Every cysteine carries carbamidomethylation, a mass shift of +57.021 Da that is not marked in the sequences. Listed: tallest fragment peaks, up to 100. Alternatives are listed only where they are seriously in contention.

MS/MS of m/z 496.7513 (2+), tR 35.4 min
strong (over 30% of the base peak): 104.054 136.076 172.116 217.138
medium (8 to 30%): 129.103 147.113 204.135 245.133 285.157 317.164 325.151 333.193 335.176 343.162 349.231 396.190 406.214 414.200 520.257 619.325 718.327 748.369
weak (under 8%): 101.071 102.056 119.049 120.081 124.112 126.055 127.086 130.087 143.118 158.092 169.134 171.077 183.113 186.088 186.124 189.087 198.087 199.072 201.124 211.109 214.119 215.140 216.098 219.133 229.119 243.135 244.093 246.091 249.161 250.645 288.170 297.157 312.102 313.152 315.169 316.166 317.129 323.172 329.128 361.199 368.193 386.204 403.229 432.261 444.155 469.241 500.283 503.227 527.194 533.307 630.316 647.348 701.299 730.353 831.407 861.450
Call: MIEVNAMGK, probability 99%
Mods: none | Chemical formula: C41H73N11O13S2 | Precursor mass error: +5.0 ppm | Protein match: Selenium metabolism protein YedF (HMPREF9195_00115, A0AA87TG10) | Measured neutral mass: 991.488 Da | Order not fixed by the main ion series: none
Peaks accounted for:
a2	217.138
M immonium	104.054
y2	204.135
y3	335.176
internal EVN-H2O	325.151
y7	748.369
internal EVNA	414.200
internal EVN	343.162
y1-H2O	129.103
y4	406.214
y1	147.113
y6	619.325
internal VNA	285.157
y5	520.257
y3-H2O	317.164
b2	245.133
y1-NH3	130.087
internal NA	186.088
internal IE	243.135
E immonium	102.056
y8	861.450
internal VN	214.119
internal EV-CO	201.124
y7-H2O	730.353
internal NA-CO	158.092
internal IE-CO	215.140
y5-NH3	503.227
internal EV-H2O	211.109
y2-H2O	186.124
internal NAM	317.129
internal EV	229.119

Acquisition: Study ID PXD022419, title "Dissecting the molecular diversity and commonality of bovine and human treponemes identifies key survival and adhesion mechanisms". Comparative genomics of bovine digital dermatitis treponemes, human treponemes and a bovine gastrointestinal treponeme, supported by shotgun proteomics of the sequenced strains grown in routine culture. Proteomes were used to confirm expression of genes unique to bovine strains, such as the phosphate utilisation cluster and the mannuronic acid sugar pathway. The protease used was trypsin. For these measurements the instrument was Q Exactive.